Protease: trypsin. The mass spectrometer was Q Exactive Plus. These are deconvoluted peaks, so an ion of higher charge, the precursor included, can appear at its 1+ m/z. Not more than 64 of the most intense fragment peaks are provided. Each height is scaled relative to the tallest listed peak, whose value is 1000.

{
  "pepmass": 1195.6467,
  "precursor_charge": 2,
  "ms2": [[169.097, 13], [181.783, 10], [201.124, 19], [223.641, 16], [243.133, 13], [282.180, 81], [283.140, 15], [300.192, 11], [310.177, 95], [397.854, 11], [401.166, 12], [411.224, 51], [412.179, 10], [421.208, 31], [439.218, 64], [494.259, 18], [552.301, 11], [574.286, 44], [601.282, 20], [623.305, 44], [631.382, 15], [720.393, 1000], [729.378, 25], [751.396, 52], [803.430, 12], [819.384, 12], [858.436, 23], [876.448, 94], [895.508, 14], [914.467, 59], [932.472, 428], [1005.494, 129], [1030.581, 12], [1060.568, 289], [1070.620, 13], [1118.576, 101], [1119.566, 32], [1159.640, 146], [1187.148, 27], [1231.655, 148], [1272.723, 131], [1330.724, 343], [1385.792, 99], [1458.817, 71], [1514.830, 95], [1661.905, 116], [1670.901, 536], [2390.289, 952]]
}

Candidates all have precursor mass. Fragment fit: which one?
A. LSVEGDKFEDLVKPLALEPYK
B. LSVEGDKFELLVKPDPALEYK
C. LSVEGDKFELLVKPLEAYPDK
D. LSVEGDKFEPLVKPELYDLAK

The answer is LSVEGDKFELLVKPDPALEYK, option B.

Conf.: confident, 99%
Fragment ions: {"y2": 310.177, "y3": 439.218, "y4": 552.301, "y6": 720.393, "y8": 932.472, "y9": 1060.568, "y10": 1159.640, "y11": 1272.723, "y12": 1385.792, "y13": 1514.830, "y14": 1661.905, "y15^2": 895.508, "b2": 201.124, "b3": 300.192, "b6": 601.282, "b7": 729.378, "b8": 876.448, "b9": 1005.494, "b10": 1118.576, "b11": 1231.655, "b12": 1330.724, "b13": 1458.817, "b15": 1670.901, "y3-18": 421.208, "y8-18": 914.467, "b3-18": 282.180, "b4-18": 411.224, "b8-18": 858.436, "prec-17^2": 1187.148, "prec": 2390.289, "internal PA": 169.097, "internal EL": 243.133, "internal VEGD": 401.166, "internal PDPAL": 494.259, "internal PALEY": 574.286, "internal PDPALE": 623.305}